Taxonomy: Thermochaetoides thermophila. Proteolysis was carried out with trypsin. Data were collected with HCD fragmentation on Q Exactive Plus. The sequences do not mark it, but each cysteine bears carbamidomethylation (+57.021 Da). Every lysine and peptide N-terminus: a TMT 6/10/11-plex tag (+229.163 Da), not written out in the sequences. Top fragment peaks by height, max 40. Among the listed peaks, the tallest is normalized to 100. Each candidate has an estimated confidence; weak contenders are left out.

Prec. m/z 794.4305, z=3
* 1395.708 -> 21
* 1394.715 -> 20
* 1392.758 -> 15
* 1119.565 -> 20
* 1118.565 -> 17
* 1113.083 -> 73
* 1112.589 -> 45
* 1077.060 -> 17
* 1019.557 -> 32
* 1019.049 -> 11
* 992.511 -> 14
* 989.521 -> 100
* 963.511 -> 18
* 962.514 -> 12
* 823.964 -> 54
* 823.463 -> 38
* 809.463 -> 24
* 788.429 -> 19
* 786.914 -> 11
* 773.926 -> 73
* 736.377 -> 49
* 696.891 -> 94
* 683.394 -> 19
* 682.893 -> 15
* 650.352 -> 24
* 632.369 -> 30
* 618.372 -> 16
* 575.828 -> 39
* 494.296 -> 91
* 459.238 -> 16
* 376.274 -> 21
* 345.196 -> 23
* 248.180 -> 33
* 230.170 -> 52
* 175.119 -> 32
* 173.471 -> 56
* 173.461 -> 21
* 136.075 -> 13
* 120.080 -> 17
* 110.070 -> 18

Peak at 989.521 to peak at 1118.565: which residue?
The two peaks differ by 129.044; this matches glutamate (E), residue mass 129.043.

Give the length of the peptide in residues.
Peptide length = 17 residues.

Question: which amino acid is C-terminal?
Arginine, i.e. R.

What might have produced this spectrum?
1. DIGKDYLEPGVPYVAMR 90%

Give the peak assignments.
immonium Y 136.075
y1 175.119
cleaved tag 230.170
b1 345.196
y4-NH3 459.238
b5++ 494.296
b6++ 575.828
b7++ 632.369
b8++ 696.891
y6 736.377
b10++ 773.926
precursor-H2O+++ 788.429
b11++ 823.463
b11++ iso1 823.964
y15++ 962.514
y9 989.521
y16++ 1019.049
y10 1118.565
y10 iso1 1119.565
y12 1394.715
y12 iso1 1395.708